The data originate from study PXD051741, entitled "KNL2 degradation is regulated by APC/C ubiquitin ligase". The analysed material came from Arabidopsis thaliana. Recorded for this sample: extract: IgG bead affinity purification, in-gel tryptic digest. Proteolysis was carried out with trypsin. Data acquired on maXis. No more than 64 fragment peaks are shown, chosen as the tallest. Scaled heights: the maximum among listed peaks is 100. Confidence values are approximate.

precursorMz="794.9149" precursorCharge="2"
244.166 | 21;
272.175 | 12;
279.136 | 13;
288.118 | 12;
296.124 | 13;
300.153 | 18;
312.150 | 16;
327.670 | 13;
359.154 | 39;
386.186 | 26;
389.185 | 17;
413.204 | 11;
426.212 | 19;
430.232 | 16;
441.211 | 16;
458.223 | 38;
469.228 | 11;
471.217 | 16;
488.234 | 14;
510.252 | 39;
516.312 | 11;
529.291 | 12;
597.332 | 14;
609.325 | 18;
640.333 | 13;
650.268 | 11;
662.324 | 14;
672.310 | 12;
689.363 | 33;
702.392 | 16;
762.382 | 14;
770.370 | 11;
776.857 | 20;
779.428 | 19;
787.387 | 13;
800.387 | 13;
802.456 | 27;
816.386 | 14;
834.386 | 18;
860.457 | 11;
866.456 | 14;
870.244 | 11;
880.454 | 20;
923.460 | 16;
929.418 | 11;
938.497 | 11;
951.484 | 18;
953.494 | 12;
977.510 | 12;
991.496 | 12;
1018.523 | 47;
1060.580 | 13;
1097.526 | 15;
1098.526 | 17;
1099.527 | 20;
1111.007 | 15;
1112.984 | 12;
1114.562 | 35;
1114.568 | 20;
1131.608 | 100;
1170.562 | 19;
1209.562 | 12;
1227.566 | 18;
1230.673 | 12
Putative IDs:
1) ASAEVIDTLAM[Oxidation]NLPK (90%)
Error: -1.6 ppm; Explained intensity: 34%; Backbone bonds with an ion: 6 of 14; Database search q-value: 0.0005; Precursor neutral mass: 1587.815 Da
Fragment annotation:
244.166,y2
288.118,SAE internal
300.153,AEV internal
359.154,b4
430.232,a5
458.223,b5
689.363,y6
787.387,b8
802.456,y7
953.494,b10-H2O
1018.523,y9
1114.568,y10-NH3
1131.608,y10
1230.673,y11